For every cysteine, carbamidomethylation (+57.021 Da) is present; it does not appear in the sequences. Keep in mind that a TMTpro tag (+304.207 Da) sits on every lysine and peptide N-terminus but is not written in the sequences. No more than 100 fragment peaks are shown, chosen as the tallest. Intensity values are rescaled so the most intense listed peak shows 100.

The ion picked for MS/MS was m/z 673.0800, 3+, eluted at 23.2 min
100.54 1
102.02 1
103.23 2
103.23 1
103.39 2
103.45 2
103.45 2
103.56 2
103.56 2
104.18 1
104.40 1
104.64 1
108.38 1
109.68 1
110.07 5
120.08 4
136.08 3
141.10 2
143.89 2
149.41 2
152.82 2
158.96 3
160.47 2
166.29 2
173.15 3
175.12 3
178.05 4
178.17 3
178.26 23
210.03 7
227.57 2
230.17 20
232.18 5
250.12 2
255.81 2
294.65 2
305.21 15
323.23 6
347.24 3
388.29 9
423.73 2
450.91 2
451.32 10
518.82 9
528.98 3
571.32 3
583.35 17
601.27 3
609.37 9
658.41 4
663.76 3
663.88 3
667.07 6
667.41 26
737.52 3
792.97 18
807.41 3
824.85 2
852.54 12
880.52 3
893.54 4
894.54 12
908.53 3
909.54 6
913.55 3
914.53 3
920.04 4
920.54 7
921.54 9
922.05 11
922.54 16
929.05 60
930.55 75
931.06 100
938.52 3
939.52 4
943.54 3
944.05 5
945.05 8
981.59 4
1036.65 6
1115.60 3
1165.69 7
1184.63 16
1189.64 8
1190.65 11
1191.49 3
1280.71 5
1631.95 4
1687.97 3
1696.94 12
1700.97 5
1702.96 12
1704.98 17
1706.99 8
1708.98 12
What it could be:
* KDEGTGTLRK, highly likely, 90%
Modified residues: only the fixed ones
Chemical formula: C69[13C]21H156N18[15N]6O26
Intensity explained: 16%
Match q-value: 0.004
Organism: Mus musculus
Observed mass: 2016.218 Da
Order not fixed by the main ion series: G4-R9
Fragment ions: {"667.41": "precursor-NH3^3", "583.35": "y8^2", "305.21": "cleaved tag", "852.54": "b2", "451.32": "y1", "518.82": "y7^2", "1165.69": "y8", "1036.65": "y7", "667.07": "precursor-H2O^3", "1280.71": "y9", "981.59": "b3", "737.52": "b1"}

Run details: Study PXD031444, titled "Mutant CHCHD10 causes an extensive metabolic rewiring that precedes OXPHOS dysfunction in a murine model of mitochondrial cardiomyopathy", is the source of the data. The material is from Mus musculus. Conditions of this sample: material: heart. Enzyme used for proteolysis: trypsin. The fragmentation method was HCD, and the measurements were made on Orbitrap Fusion Lumos.